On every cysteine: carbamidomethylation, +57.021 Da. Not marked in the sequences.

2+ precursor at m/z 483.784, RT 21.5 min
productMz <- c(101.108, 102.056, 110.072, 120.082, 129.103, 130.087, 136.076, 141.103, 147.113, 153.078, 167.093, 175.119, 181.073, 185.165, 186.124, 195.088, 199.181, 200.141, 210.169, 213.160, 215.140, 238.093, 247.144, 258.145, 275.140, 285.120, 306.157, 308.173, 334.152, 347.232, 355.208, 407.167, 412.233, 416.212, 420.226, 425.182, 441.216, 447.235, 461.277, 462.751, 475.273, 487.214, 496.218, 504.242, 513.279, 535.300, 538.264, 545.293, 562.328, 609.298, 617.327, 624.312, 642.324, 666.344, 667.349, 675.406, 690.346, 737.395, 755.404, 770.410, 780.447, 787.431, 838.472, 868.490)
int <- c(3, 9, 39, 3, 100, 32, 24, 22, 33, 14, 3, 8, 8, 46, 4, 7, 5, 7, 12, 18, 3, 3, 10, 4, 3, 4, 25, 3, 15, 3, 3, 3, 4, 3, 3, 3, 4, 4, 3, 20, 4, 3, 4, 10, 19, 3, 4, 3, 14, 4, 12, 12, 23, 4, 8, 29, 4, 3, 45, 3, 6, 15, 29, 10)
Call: KYLTNSIK (99%)
Mods: none; Molecular formula: C44H75N11O13; Theoretical neutral mass: 965.5546 Da; Share of listed intensity explained: 36%; Backbone bonds with an ion: 6 of 7; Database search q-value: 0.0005; Organism: Clostridioides difficile
Peaks accounted for:
129.103: y1-H2O
147.113: y1
130.087: y1-NH3
675.406: y6
838.472: y7
136.076: imm(Y)
562.328: y5
690.346: b6-NH3
475.273: prec-NH3++
545.293: y5-NH3
275.140: b2-NH3
347.232: y3
101.108: a1
461.277: y4

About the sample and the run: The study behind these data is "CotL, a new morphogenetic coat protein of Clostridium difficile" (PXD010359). Sample source (organism): Clostridioides difficile 630. Sample details: strain: 630; material: spores; extract: total spore proteins, urea 8 M. Protease used: trypsin. Recorded with HCD fragmentation (instrument: Q Exactive HF).